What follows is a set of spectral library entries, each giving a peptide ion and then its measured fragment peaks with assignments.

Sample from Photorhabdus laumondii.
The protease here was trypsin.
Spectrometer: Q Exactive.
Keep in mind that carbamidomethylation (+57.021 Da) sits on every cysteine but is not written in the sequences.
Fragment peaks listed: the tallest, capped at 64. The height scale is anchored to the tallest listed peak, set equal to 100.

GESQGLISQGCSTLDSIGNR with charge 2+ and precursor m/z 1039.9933
159.080   2
175.123   6
187.076   8
216.103   7
256.098   3
273.125   8 <int. SQG>
274.109   4
284.203   2 <int. GLI>
289.168   3
291.130   2
299.178   4
346.184   25 <y3>
351.166   2
357.184   3
358.209   3
384.151   5 <b4-18>
386.203   7 <int. SQGL>
395.229   2
402.162   3 <b4>
408.189   2
424.145   2
442.157   3 <b5-17>
459.191   5
459.275   5
470.232   2
481.277   3
499.289   5
527.246   7
537.231   7
544.273   7 <a6>
546.300   27 <y5>
554.257   9 <b6-18>
555.242   8 <b6-17>
572.268   14 <b6>
640.332   4
649.332   2
650.318   3
657.356   5 <a7>
661.327   14 <y6>
667.341   7 <b7-18>
668.332   3 <b7-17>
685.352   10 <b7>
714.457   4
754.370   3 <y14^2>
772.386   3 <b8>
774.413   8 <y7>
875.459   7 <y8>
882.432   2 <b9-18>
962.490   12 <y9>
1023.549   5
1031.484   3 <precursor-17^2>
1122.522   10 <y10>
1179.543   47 <y11>
1254.603   5
1290.575   7 <y12-17>
1307.603   21 <y12>
1329.556   4
1376.621   4 <y13-18>
1377.614   7 <y13-17>
1394.635   100 <y13>
1490.703   3 <y14-17>
1507.719   39 <y14>
1620.808   6 <y15>
1677.826   14 <y16>
Match probability: 99%

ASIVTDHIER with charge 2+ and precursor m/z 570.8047
83.061   2
84.045   4 <E-18 immonium>
84.081   4
86.097   100 <L/I immonium>
101.072   5
110.072   4 <H immonium>
113.072   3
129.103   6
130.087   3
131.082   8 <a2>
136.076   58
147.113   6
159.077   12 <b2>
159.113   2
173.129   10 <int. SI-28>
175.119   20 <y1>
185.165   10 <int. IV-28>
201.124   11 <int. SI>
213.160   5 <int. IV>
226.155   3
244.166   2 <a3>
248.160   2
254.150   49 <b3-18>
272.161   19 <b3>
277.656   3
299.139   27
304.129   2
304.162   6 <y2>
327.134   4
343.235   10
371.230   4 <b4>
385.693   15 <y6^2>
398.221   2
417.246   5 <y3>
426.223   3 <y7-18^2>
435.228   25 <y7^2>
482.765   2 <y8-18^2>
491.770   13 <y8^2>
526.277   2 <y9-18^2>
527.319   7
535.287   9 <y9^2>
554.305   30 <y4>
561.799   4 <precursor-18^2>
567.291   2
638.331   4
669.332   17 <y5>
685.388   9
719.296   4
752.370   3 <y6-18>
753.358   3 <y6-17>
767.363   2
770.379   68 <y6>
796.421   7
813.447   3
814.433   11
838.406   2
851.438   2 <y7-18>
852.433   2
869.448   49 <y7>
941.375   2
953.433   2
977.496   3
982.533   6 <y8>
1040.461   2
Match probability: 99%